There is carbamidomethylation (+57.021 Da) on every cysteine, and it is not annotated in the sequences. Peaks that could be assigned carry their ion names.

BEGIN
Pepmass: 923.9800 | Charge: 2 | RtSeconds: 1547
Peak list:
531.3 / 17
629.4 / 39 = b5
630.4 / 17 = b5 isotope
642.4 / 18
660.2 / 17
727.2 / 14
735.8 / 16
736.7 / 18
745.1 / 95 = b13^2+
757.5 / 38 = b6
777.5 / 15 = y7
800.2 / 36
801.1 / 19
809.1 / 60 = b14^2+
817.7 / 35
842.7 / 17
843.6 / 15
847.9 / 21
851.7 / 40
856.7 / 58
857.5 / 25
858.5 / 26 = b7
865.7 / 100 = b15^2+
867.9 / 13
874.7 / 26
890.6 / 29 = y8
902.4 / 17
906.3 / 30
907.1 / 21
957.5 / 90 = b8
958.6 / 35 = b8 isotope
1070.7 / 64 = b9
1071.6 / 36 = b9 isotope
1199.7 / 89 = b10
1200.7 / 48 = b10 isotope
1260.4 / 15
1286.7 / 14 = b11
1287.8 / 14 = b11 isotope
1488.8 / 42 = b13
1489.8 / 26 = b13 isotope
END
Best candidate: RENTKQTVLESSDQLV
Match confidence: 99%
Chemical formula: C76H131N23O30
Monoisotopic mass: 1845.9432 Da
Mass error: +1.2 ppm
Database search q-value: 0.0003
Protein match: N5-carboxyaminoimidazole ribonucleotide mutase (purE, P12044)
Residues: 147-162
Order taken from the database: R1-K5, S12-D13

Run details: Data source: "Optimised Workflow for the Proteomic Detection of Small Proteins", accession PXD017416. Organism: Bacillus subtilis subsp. subtilis str. 168. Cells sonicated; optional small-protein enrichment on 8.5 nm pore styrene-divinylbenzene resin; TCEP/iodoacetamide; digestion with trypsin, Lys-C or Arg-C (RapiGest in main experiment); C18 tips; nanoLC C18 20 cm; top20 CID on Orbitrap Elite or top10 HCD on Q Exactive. Proteins were digested with trypsin. For these spectra the fragmentation method was CID. Fragment m/z values are accurate only to about 0.5.